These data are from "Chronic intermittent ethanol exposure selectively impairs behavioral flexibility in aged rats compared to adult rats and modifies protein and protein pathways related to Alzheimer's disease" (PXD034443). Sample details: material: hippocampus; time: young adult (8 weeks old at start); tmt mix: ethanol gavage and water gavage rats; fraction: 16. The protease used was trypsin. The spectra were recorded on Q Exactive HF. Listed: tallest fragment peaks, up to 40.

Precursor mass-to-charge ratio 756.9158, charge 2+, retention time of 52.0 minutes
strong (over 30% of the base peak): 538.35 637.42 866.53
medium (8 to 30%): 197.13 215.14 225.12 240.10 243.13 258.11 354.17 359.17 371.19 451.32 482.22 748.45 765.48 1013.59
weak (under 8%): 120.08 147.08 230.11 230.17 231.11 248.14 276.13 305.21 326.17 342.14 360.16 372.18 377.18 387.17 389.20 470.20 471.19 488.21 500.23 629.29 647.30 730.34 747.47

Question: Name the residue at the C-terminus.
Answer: That is lysine (K).

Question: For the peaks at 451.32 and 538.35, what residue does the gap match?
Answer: That is a gap of 87.03, so it matches serine (S) (residue mass 87.03).

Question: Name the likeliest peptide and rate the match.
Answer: {"ELEQFTQVSK(tmtpro)": "99%"}

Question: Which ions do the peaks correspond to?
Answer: 120.08 is imm F, 215.14 is a2, 225.12 is b2-H2O, 230.11 is TQ internal, 240.10 is EQ-H2O internal, 243.13 is b2, 248.14 is QF-CO internal, 258.11 is EQ internal, 276.13 is QF internal, 305.21 is tag ion, 354.17 is b3-H2O, 359.17 is QFT-H2O internal, 371.19 is LEQ internal, 372.18 is b3, 377.18 is QFT internal, 451.32 is y1, 482.22 is b4-H2O, 500.23 is b4, 538.35 is y2, 629.29 is b5-H2O, 637.42 is y3, 647.30 is b5, 730.34 is b6-H2O, 747.47 is y4-H2O, 748.45 is y4-NH3, 765.48 is y4, 866.53 is y5, 1013.59 is y6